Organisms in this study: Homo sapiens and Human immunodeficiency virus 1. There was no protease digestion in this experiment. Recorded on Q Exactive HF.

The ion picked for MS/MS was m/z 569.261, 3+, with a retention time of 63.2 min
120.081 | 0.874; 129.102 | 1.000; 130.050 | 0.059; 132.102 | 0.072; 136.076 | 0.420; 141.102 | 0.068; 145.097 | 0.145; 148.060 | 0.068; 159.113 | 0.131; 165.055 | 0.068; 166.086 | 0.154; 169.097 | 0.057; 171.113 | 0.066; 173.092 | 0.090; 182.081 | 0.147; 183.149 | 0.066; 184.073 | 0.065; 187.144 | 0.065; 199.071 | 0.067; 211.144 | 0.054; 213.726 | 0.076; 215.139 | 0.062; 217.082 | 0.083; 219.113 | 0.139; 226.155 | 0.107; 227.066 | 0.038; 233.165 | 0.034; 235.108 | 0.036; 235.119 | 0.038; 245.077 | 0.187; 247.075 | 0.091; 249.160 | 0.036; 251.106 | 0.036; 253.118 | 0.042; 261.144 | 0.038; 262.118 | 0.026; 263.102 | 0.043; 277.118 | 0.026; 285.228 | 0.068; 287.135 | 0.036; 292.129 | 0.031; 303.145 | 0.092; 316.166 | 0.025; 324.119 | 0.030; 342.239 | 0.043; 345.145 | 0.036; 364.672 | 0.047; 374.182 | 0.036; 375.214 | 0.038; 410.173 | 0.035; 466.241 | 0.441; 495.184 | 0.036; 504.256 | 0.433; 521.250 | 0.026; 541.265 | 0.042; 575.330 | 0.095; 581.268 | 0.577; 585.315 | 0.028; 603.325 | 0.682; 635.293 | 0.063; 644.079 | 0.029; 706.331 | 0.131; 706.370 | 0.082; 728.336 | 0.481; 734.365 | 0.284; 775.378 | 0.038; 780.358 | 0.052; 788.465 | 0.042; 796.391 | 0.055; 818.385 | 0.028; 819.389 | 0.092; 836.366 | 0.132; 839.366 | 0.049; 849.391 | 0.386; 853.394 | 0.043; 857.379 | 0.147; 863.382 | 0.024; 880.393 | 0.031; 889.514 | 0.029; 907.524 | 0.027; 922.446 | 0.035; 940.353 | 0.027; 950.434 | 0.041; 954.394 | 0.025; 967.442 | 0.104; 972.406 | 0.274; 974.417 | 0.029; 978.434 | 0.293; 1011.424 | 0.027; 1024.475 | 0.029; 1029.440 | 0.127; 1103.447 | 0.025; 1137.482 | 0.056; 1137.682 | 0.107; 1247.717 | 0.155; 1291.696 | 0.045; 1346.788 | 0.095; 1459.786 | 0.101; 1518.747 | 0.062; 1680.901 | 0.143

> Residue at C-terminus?
F (phenylalanine).

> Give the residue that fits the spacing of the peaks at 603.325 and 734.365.
Gap 131.040: methionine (M), residue mass 131.040.

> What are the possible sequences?
RAFEVMDEFDGRSF [99%]

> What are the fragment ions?
120.081	immonium F
166.086	y1
217.082	int DE-CO
219.113	int AF
227.066	int DE-H2O
235.108	y2-H2O
245.077	int DE
247.075	int MD
253.118	y2
263.102	int FD
277.118	int FE
364.672	y6²⁺
375.214	b3
466.241	y4
504.256	b4
575.330	a5
581.268	y5
585.315	b5-H2O
603.325	b5
706.370	a6
728.336	y6
734.365	b6
839.366	y7-H2O
849.391	b7
857.379	y7
950.434	a8
954.394	y8-H2O
972.406	y8
978.434	b8
1103.447	y9

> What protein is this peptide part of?
Tight junction protein 2 (TJP2, Q9UDY2, Homo sapiens), residues 138 to 151.

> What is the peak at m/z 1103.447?
Identity of m/z 1103.447: y9 - the last 9 residues (MDEFDGRSF), charge 1+.